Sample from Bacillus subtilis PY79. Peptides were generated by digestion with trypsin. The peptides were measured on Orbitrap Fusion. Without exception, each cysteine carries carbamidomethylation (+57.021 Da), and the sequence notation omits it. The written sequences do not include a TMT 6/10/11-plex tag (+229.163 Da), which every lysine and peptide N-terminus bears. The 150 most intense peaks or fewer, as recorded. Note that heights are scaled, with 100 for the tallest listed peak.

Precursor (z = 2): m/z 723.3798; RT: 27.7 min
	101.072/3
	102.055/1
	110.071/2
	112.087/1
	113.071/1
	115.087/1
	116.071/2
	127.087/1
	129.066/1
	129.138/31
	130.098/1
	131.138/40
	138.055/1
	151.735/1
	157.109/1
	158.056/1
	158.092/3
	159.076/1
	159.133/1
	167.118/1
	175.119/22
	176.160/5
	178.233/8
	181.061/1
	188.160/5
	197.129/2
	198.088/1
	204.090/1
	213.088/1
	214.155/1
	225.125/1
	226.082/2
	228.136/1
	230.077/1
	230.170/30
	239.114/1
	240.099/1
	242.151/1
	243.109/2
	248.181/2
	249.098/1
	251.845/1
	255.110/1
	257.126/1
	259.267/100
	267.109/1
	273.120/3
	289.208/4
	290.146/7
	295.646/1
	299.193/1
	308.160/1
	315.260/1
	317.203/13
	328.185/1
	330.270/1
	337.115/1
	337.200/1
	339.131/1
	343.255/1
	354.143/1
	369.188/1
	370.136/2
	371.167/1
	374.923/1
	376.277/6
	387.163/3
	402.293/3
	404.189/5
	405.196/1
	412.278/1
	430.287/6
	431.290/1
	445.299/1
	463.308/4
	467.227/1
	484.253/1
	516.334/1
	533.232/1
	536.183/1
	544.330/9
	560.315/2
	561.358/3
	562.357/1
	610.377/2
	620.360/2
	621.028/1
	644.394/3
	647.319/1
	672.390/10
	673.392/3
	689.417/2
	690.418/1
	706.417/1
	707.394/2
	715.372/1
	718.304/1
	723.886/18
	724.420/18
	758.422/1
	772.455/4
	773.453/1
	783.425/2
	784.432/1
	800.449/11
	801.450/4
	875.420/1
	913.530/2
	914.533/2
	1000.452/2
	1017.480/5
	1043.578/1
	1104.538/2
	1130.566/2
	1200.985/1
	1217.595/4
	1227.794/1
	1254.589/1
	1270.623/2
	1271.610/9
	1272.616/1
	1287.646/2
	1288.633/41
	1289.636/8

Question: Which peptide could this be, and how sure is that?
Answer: {"SINQQIENDR": "high"}

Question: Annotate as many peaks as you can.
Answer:
ion	m/z
Q immonium	101.072
E immonium	102.055
R-NH3 immonium	112.087
reporter ion	129.138
reporter ion	131.138
y1-H2O+	157.109
y1-NH3+	158.092
y1+	175.119
cleaved tag	230.170
y2-NH3+	273.120
a1+	289.208
y2+	290.146
b1+	317.203
internal-NQQ	371.167
y3-NH3+	387.163
a2+	402.293
y3+	404.189
y3+ isotope	405.196
b2-H2O+	412.278
b2+	430.287
b2+ isotope	431.290
internal-INQQ	484.253
a3+	516.334
y4+	533.232
b3+	544.330
a4+	644.394
b4+	672.390
b4+ isotope	673.392
a5+	772.455
a5+ isotope	773.453
b5-NH3+	783.425
b5-NH3+ isotope	784.432
b5+	800.449
b5+ isotope	801.450
b6+	913.530
b6+ isotope	914.533

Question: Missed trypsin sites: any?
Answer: No.